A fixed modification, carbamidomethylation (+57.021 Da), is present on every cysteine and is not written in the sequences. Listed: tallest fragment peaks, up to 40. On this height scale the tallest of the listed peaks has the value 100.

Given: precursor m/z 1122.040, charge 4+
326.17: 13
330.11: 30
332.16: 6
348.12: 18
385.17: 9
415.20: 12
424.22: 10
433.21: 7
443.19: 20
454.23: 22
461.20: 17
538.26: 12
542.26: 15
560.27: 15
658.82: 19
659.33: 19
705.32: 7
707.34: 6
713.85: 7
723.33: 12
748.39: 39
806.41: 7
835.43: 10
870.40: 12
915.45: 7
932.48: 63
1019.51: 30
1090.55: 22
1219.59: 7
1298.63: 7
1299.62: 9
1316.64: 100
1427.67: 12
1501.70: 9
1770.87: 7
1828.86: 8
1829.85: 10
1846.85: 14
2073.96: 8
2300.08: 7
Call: EM[+15.9949]ALVYFPSPEIDIDRPAM[+15.9949]YPFTPEVQPEASPSPLNYGGK [highly likely]
Modified residues: oxidation on M2 and oxidation on M19; Theoretical neutral mass: 4484.1232 Da; Matched intensity: 88%; Protein's organism: Mytilus edulis
What each peak is:
mz,ion
1316.64,y(13)
932.48,y(9)
748.39,y(7)
1019.51,y(10)
330.11,b(3)-18
1090.55,y(11)
454.23,int(PEVQ)
443.19,b(4)-18
659.33,y(13)^2+ 13C
658.82,y(13)^2+
348.12,b(3)
461.20,b(4)
542.26,b(5)-18
560.27,b(5)
326.17,int(PEV)
870.40,b(7)
1427.67,y(14)-17
538.26,y(5)
723.33,b(6)
835.43,y(8)
424.22,y(4)
1299.62,y(13)-17
385.17,int(PEAS)
1219.59,y(12)
705.32,b(6)-18
915.45,y(9)-17
433.21,a(4)
713.85,y(14)-18^2+
1298.63,y(13)-18
806.41,b(7)-64
332.16,int(M[+15.9949]AL)

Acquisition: Sample from Mytilus edulis. Digestive gland mitochondria; Pro-Q Diamond phosphoprotein enrichment; short SDS-PAGE, in-gel reduction, alkylation, trypsin digestion, StageTip cleanup; nano-LC reversed phase ESI-MS/MS on Q Exactive Plus, label-free. Sample details: material: digestive gland mitochondria; extract: phosphoprotein enrichment; treatment: normoxic control. Protease: trypsin.